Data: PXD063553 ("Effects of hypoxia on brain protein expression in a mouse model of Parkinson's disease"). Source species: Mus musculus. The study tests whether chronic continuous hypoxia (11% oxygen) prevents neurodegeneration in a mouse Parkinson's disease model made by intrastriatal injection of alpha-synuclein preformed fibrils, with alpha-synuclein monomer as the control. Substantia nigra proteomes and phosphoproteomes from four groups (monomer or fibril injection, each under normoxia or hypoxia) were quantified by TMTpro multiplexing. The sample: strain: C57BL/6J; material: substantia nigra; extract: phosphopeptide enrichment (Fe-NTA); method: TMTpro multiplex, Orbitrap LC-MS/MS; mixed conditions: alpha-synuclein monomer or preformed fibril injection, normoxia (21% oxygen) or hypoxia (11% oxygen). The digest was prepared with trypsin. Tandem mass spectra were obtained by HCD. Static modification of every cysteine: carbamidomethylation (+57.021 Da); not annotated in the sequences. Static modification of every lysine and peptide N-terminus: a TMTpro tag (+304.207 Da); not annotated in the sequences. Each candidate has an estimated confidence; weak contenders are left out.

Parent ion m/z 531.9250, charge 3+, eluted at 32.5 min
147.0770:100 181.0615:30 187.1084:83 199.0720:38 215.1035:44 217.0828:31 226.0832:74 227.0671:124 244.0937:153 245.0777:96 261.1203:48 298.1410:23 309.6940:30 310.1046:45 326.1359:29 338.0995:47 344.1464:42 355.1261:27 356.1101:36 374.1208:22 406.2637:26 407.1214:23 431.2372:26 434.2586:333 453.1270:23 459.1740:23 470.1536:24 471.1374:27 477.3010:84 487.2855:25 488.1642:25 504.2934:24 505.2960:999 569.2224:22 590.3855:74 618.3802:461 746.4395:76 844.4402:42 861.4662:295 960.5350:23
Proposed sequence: EALQDVEDENQ
Reliability: 99%
PTMs: only the fixed ones
Chemical formula: C59[13C]7H105N15[15N]2O28
Calculated mass: 1592.7491 Da
Precursor error: +2.6 ppm
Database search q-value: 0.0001
Organism: Mus musculus
Order not fixed by the main ion series: E7-E9
Peak annotations: y1 at 147.08, y2 at 261.12, y8 3+ at 326.14, b1 at 434.26, b2 at 505.30, b3 at 618.38, b4 at 746.44, b5 at 861.47, b6 at 960.54, y2-NH3 at 244.09, y4-NH3 at 488.16, b2-H2O at 487.29, b5-NH3 at 844.44, a1 at 406.26, a2 at 477.30, a3 at 590.39, int(DV-CO) at 187.11, int(DV) at 215.10, int(ED-CO) at 217.08, int(ED-H2O) at 227.07, int(ED) at 245.08, int(DVE) at 344.15, int(EDE-H2O) at 356.11, int(EDE) at 374.12, int(DVED) at 459.17